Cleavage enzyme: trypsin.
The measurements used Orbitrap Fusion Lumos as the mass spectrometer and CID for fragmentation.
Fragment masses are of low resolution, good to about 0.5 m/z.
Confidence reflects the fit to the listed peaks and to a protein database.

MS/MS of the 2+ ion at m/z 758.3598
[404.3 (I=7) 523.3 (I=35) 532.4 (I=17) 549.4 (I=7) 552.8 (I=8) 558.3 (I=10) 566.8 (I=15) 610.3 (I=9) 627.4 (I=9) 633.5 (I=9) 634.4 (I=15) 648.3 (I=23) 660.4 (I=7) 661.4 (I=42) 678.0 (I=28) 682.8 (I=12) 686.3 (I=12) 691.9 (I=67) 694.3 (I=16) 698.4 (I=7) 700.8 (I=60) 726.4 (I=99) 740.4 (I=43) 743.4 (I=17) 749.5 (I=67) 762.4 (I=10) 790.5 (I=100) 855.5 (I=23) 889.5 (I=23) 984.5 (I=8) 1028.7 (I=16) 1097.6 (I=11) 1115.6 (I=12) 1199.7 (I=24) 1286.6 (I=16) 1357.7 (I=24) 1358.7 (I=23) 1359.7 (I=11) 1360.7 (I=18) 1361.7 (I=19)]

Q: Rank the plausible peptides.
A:
* (+229.16)-SSQEEVRSYSD: 99%

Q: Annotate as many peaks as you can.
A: 627.4 [y(5)], 726.4 [y(6)], 855.5 [y(7)], 984.5 [y(8)], 1199.7 [y(10)], 404.3 [b(2)], 532.4 [b(3)], 661.4 [b(4)], 790.5 [b(5)], 889.5 [b(6)], 523.3 [b(7)++], 648.3 [b(9)++], 691.9 [b(10)++], 610.3 [y(5)-NH3], 1028.7 [b(7)-NH3], 1115.6 [b(8)-NH3], 633.5 [a(4)], 762.4 [a(5)], 749.5 [p-H2O++]

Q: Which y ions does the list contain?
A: y5, y6, y7, y8 and y10.

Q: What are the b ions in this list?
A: b2, b3, b4, b5, b6, b7, b9 and b10.

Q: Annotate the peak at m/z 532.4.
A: The signal at m/z 532.4 corresponds to b(3), namely the first 3 residues (SSQ), charge 1+.